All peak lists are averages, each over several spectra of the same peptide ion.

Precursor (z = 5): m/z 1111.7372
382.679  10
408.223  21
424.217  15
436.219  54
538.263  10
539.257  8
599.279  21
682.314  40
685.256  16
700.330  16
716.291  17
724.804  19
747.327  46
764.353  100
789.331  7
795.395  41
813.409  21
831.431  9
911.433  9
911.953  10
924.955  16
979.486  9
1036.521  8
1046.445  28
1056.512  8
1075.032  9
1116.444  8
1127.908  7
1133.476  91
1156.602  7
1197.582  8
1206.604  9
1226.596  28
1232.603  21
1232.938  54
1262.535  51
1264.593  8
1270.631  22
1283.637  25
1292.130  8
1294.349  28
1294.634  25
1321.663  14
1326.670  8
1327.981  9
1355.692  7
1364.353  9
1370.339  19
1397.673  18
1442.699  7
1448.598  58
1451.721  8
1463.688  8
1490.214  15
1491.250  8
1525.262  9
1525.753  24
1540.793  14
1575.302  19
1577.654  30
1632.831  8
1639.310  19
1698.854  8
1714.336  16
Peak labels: 382.679 = y6++, 408.223 = a4, 424.217 = y3, 436.219 = b4, 538.263 = y4, 599.279 = b5, 682.314 = b6-H2O, 700.330 = b6, 724.804 = y12-NH3++, 747.327 = y6-NH3, 764.353 = y6, 789.331 = y13-NH3++, 795.395 = b7-H2O, 813.409 = b7, 1046.445 = y9-NH3, 1133.476 = y10-NH3, 1226.596 = b32+++, 1448.598 = y12-NH3, 1525.753 = b27-H2O++, 1577.654 = y13-NH3
Assignment: E(-18.01)PQVYTLPPSREEMTKNQVSLTC(+57.02)LVKGFYPSDIAVEWESNGQPENNYK, probability 0.60; alternatively something unlisted, probability 0.40

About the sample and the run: How were the ions fragmented? By HCD.